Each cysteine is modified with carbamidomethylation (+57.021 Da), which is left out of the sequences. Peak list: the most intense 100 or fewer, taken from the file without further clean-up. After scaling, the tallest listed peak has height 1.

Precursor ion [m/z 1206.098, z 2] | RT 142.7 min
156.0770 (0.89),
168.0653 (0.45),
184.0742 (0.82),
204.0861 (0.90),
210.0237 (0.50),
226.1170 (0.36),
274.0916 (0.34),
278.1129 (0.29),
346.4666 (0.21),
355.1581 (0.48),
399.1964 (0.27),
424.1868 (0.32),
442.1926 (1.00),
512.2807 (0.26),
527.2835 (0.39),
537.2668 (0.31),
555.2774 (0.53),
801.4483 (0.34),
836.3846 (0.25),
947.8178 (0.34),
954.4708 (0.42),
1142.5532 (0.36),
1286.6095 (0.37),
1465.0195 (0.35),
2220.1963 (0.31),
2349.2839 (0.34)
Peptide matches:
1. SPQELLCGASLISDEWILTAAH: very likely, 90%
Modifications: only the fixed ones; Molecular formula: C106H167N27O35S; Backbone bonds with an ion: 6 of 21; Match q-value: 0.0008; Measured neutral mass: 2410.181 Da; Cleavage: one end was not made by the enzyme
Peaks accounted for:
156.08 → y1 +H
399.20 → y4 +TAA
512.28 → y5 +L
1142.55 → y10
442.19 → b4
555.28 → b5 +L
424.19 → b4-H2O
537.27 → b5-H2O
527.28 → a5
355.16 → internal PQE

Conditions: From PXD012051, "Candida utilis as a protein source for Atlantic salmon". The origin of the sample is Salmo salar. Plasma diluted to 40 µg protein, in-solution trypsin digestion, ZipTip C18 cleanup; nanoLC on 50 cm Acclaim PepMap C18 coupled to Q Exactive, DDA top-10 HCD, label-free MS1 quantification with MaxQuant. The sample: material: blood plasma. Digestion was done with trypsin. Instrument | Q Exactive.